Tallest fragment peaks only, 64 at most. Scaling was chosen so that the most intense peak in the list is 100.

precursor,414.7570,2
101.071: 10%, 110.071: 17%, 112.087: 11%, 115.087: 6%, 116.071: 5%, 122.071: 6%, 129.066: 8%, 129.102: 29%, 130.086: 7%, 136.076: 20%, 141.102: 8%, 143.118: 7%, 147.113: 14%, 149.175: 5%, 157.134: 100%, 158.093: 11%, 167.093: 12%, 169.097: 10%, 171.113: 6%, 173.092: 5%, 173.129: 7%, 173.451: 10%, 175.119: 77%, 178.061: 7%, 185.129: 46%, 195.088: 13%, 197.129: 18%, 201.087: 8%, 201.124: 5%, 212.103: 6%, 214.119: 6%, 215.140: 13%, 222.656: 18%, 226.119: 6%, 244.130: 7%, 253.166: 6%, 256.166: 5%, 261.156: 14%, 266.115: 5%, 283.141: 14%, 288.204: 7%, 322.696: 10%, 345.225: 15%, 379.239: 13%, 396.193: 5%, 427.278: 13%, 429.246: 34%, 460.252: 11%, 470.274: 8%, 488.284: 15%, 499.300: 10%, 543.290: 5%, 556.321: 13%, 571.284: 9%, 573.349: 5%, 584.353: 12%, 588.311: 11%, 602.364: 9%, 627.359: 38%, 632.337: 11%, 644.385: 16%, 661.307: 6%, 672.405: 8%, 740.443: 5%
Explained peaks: [(112.087, "imm. R-NH3"), (157.134, "a2"), (158.093, "y1-NH3"), (173.092, "internal AE-CO"), (175.119, "y1"), (185.129, "b2"), (201.087, "internal AE"), (256.166, "b3"), (322.696, "y5^2"), (379.239, "y6^2"), (427.278, "y3-NH3"), (470.274, "internal AEIR"), (556.321, "y4-NH3"), (573.349, "y4"), (627.359, "y5-NH3"), (644.385, "y5"), (740.443, "y6-NH3")]
Peptide candidates:
* ALAEIRR | 98%
Mods: none
Elemental formula: C35H65N13O10
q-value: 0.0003
Source protein: Tetratricopeptide repeat family protein (HMPREF0397_0782, D5RC47)
Organism: Fusobacterium nucleatum

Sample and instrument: Species of origin: Fusobacterium nucleatum subsp. nucleatum ATCC 23726. The sample: strain: ATCC 23726; material: cells; genome: NZ_CP028109.1. Digest: trypsin. Instrument: Orbitrap Fusion; fragmentation: HCD.